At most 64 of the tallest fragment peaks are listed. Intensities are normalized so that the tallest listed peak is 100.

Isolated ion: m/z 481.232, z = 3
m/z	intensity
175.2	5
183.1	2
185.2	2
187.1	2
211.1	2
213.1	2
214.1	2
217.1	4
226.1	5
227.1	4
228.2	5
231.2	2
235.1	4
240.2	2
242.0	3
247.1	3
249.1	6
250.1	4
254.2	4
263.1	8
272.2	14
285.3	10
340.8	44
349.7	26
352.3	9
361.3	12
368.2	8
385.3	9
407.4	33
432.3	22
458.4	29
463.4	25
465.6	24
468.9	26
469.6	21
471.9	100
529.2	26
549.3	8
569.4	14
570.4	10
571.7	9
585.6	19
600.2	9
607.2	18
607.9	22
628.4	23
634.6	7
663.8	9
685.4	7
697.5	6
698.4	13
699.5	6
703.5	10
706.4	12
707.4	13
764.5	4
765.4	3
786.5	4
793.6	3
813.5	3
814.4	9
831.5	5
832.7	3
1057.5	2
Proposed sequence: no confident match
Precursor neutral mass: 1440.674 Da

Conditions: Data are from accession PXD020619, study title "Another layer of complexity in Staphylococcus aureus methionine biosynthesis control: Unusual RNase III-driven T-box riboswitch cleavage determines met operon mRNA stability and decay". Species: Staphylococcus aureus subsp. aureus str. Newman. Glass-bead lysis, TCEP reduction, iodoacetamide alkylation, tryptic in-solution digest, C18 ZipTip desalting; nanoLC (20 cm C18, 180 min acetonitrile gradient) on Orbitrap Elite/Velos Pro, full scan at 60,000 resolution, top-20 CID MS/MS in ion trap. Experimental condition: strain: Newman; material: cells; medium: chemically defined medium without methionine; treatment: methionine addition after methionine deprivation; dose: 10 mM methionine. Enzyme used for proteolysis: trypsin. Fragment masses are of low resolution, good to about 0.5 m/z.